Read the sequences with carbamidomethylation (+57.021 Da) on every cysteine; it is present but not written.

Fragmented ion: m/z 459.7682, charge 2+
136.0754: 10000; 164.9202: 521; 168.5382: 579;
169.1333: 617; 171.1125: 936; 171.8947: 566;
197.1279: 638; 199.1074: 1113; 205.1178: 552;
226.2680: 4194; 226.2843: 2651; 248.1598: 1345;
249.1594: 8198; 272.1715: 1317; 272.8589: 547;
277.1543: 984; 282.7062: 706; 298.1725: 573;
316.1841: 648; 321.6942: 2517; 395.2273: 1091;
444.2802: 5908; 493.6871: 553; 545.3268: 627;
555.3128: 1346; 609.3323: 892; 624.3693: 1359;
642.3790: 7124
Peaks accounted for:
248.16	y2 +TK
444.28	y4 +PV
545.33	y5 +T
642.38	y6 +P
321.69	y6++
277.15	b2 +YL
624.37	y6-H2O
249.16	a2
169.13	int(PV-CO)
171.11	int(PT-CO)
197.13	int(PV)
199.11	int(PT)
298.17	int(TPV)
395.23	int(PTPV)
136.08	Imm-Y
Shortlist:
- YLPTPVTK: near certain
Chemical formula: C44H71N9O12 | Calculated monoisotopic mass: 917.5222 Da | Error: -0.4 ppm | Explained intensity: 74% | Cleavages seen: 4 of 7 | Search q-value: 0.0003

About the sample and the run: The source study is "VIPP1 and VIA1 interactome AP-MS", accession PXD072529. Organisms in this study: Synechocystis sp. PCC 6803 and Chlamydomonas reinhardtii. The study identifies interaction partners of the chloroplast protein VIA1 and the thylakoid remodelling factor VIPP1, using FLAG and anti-VIPP1 co-immunoprecipitation with mass spectrometry in Chlamydomonas reinhardtii under standard and high light, in wild type and via1 backgrounds, with bead-only or untagged controls. A FLAG IP of a tagged VIA1 ortholog in Synechocystis sp. PCC 6803 tests conservation. Proteolysis was carried out with trypsin. The technique used to fragment the peptides was HCD.